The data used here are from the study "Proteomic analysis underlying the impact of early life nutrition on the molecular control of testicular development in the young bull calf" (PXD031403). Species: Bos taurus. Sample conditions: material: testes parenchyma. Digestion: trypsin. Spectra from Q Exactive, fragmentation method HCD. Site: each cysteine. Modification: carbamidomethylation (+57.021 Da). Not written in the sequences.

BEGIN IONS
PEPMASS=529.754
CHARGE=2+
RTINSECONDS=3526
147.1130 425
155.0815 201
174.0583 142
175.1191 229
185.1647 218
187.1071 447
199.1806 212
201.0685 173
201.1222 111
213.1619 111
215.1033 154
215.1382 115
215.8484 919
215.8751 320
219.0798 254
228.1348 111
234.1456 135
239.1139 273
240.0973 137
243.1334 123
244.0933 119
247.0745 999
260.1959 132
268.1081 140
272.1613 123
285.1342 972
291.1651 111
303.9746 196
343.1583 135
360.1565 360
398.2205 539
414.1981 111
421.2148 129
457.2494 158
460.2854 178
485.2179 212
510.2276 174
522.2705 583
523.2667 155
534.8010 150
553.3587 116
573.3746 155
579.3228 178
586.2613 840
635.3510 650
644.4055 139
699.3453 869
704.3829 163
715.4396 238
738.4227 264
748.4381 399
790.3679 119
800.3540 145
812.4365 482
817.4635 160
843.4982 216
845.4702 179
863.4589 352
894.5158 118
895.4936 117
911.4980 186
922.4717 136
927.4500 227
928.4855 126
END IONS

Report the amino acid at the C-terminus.
The residue is arginine (R).

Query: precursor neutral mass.
The value is 1057.493 Da, the product of (m/z − 1.00728) and 2.

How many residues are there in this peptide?
Its length is 8 residues.

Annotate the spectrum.
175.1191  y1
219.0798  a2
247.0745  b2
360.1565  b3
421.2148  y3-CH4SO
485.2179  y3
586.2613  y4
635.3510  y5-CH4SO
699.3453  y5
748.4381  y6-CH4SO
812.4365  y6
863.4589  y7-CH4SO
927.4500  y7

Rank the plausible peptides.
MDILTYM[Oxidation]R
Confidence: confident
Probably co-isolated: DVQAALTLAR, 2+, precursor 529.30. Ions: b2 215.1033, b3 343.1583, b4 414.1981, y4 460.2854, y6 644.4055, y7 715.4396, y8 843.4982